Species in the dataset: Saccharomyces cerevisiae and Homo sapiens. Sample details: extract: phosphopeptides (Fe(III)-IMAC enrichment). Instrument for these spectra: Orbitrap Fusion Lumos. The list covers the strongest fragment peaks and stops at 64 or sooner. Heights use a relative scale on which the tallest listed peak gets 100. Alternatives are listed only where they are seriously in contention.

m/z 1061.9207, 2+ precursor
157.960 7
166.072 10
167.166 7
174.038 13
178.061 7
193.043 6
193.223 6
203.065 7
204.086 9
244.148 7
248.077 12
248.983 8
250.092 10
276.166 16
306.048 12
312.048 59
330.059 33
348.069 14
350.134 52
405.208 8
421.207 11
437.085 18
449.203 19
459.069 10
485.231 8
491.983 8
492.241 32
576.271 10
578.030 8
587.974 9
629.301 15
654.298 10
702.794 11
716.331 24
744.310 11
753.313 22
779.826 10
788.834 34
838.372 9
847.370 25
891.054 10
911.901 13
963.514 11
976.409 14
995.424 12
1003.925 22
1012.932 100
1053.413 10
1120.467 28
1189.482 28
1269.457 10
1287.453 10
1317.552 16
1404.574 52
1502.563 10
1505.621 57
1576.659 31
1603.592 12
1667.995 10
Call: SDFVATSQS[Phospho]GSEMSHSETR, 0.90; else SDFVATSQSGS[Phospho]EMSHSETR, 0.05
Positional isomers that this scan does not fully resolve.
PTMs: phosphorylation on S9 | Explained intensity: 64% | Bond coverage: 14 of 18 | Observed mass: 2121.827 Da | Residues the ladder does not order: S1-D2, S7-Q8, G10-S11, T18-R19
Assignments, assuming the first: b(2) (203.065), y(2) (276.166), b(3) (350.134), y(3) (405.208), a(4) (421.207), b(4) (449.203), y(4) (492.241), y(5) (629.301), y(13)-H3PO4^2 (702.794), y(6) (716.331), y(14)-H3PO4^2 (753.313), y(15)-H3PO4^2 (788.834), y(16)-H3PO4^2 (838.372), y(7) (847.370), y(17)-H3PO4^2 (911.901), y(8) (976.409), precursor-H3PO4^2 (1012.932), precursor-NH3^2 (1053.413), y(10) (1120.467), y(11)-H3PO4 (1189.482), y(11)-H2O (1269.457), y(11) (1287.453), y(12)-H3PO4 (1317.552), y(13)-H3PO4 (1404.574), y(13) (1502.563), y(14)-H3PO4 (1505.621), y(15)-H3PO4 (1576.659), y(14) (1603.592)